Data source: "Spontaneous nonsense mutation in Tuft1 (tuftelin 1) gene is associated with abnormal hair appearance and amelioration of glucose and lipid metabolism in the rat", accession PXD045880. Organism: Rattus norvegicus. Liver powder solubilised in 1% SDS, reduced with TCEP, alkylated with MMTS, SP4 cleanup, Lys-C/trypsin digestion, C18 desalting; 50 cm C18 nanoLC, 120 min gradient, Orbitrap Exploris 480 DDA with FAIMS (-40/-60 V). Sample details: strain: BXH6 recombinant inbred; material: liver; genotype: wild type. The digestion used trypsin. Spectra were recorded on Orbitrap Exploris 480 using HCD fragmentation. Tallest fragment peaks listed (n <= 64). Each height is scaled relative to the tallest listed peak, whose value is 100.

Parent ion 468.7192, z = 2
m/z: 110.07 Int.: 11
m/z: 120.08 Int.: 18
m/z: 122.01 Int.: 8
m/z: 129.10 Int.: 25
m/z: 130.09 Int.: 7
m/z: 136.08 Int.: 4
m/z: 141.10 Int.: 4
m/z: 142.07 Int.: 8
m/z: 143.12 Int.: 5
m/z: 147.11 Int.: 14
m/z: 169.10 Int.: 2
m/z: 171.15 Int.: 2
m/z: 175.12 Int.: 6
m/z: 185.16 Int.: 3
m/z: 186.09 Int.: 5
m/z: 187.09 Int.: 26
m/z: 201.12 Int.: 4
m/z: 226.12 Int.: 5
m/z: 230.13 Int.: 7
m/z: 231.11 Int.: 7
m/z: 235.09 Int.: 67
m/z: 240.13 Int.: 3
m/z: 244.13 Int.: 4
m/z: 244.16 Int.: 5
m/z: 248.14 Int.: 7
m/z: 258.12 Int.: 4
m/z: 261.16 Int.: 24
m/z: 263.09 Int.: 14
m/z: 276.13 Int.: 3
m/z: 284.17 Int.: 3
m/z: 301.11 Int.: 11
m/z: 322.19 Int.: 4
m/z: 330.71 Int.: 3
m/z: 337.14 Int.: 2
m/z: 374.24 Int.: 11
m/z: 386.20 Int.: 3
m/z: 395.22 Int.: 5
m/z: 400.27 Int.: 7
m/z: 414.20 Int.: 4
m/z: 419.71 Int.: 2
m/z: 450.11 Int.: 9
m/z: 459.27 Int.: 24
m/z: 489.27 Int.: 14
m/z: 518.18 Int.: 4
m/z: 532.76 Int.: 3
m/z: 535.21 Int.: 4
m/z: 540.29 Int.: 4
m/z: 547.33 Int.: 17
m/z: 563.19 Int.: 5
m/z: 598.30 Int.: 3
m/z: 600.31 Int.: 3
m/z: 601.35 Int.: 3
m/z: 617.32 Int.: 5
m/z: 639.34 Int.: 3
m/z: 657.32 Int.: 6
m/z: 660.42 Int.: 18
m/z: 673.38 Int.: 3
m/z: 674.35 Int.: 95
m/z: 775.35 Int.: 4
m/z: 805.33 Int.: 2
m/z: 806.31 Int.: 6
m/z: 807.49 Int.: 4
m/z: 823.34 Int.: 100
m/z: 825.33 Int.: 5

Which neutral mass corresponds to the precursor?
The calculation (m/z − 1.00728) × 2 returns 935.424 Da.

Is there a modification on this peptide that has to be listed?
Yes, it has methylthio (MMTS) blocking on C2.

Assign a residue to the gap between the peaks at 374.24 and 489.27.
The gap amounts to 115.03; the matching residue is aspartate (D) at residue mass 115.03.

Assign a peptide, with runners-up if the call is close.
LC[+45.9877]GQDLNK (99%)

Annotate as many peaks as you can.
mz,ion
129.10,y1-18
130.09,y1-17
147.11,y1
186.09,internal-GQ
235.09,a2
244.13,y2-17
261.16,y2
263.09,b2
301.11,internal-GQD
374.24,y3
414.20,internal-GQDL
450.11,internal-C[+45.9877]GQD
489.27,y4
563.19,b5
617.32,y5
657.32,y6-17
674.35,y6
805.33,y7-18
806.31,y7-17
823.34,y7

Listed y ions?
y1, y2, y3, y4, y5, y6 and y7.